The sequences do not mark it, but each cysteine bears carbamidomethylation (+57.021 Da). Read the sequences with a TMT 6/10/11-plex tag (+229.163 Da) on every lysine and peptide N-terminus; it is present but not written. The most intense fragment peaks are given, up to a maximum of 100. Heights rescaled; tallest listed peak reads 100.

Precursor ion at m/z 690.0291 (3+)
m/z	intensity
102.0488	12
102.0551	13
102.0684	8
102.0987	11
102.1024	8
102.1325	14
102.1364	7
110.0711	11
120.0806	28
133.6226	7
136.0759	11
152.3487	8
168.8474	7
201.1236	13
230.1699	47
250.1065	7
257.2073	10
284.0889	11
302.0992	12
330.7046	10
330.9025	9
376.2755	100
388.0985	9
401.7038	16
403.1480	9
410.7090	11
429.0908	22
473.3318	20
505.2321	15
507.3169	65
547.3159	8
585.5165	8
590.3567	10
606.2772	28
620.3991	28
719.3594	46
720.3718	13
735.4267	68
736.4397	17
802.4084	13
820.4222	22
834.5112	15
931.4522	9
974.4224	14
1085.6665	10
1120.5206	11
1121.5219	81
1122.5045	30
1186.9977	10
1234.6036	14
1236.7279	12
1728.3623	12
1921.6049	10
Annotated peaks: 376.2755: y1, 507.3169: y2, 620.3991: y3, 735.4267: y4, 834.5112: y5, 505.2321: b2, 606.2772: b3, 719.3594: b4, 820.4222: b5, 1234.6036: b9, 802.4084: b5-H2O, 931.4522: b6-H2O, 284.0889: internal EGD-H2O, 302.0992: internal EGD, 403.1480: internal TEGD, 102.0551: imm E, 230.1699: cleaved tag
Proposed peptide: CDTLTEGDLVDLMK
Est. probability: 99%
Modified residues: only the fixed ones
Precursor error: +1.0 ppm
Bond coverage: 9 of 13
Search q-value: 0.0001
Protein match: Carbonyl reductase [NADPH] 3 (Cbr3, B2GV72)
Species: Rattus norvegicus

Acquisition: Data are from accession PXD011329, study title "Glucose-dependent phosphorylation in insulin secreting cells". Source organism: Rattus norvegicus. Conditions of this sample: strain: INS-1E; material: cell lysate; medium: Krebs-Ringer bicarbonate HEPES buffer; multiplexed conditions: high glucose 16.7 mM and low glucose 2.5 mM at 5, 30 and 60 min. Proteolysis: trypsin. The measurements were made on LTQ Orbitrap Elite.